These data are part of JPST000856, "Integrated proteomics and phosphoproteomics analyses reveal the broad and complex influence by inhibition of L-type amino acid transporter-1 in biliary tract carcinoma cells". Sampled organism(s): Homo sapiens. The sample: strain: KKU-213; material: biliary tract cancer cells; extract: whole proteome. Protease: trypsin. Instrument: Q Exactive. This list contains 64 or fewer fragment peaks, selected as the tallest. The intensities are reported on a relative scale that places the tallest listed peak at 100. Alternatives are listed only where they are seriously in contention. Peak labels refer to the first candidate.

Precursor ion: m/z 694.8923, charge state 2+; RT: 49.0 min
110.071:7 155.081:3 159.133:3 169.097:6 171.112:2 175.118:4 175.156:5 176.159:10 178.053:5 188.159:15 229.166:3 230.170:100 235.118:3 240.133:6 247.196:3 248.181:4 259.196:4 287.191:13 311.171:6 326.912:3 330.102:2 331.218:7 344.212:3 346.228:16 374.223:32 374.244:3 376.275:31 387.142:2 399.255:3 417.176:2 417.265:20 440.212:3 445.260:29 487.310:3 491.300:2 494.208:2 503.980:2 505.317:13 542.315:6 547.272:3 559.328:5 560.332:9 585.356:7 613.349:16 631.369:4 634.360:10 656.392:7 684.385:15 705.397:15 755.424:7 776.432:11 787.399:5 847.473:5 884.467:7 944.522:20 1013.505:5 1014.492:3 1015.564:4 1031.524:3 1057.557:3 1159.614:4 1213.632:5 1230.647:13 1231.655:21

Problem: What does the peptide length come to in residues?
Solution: It contains 10 residues.

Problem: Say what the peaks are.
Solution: 376.28 is y1 +K[TMT6plex]; 505.32 is y2 +E; 634.36 is y3 +E; 705.40 is y4 +A; 776.43 is y5 +A; 847.47 is y6 +A; 944.52 is y7 +P; 1015.56 is y8 +A; 287.19 is b1 +[TMT6plex]-G; 374.22 is b2 +S; 445.26 is b3 +A; 542.32 is b4 +P; 613.35 is b5 +A; 684.39 is b6 +A; 755.42 is b7 +A; 884.47 is b8 +E; 1013.51 is b9 +E; 487.31 is y2-18; 259.20 is a1; 346.23 is a2; 417.27 is a3; 585.36 is a5; 656.39 is a6; 169.10 is internal-AP; 240.13 is internal-APA; 311.17 is internal-APAA; 440.21 is internal-PAAAE; 230.17 is cleaved tag

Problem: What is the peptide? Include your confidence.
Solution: [TMT6plex]-GSAPAAAEEK[TMT6plex]
Confidence: confident, 99%

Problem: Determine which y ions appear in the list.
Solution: y1, y2, y3, y4, y5, y6, y7 and y8.

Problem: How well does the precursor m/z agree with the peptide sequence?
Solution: The calculated value is m/z 694.8929, and the resulting error is -0.9 ppm.

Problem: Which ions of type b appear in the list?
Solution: b1, b2, b3, b4, b5, b6, b7, b8 and b9.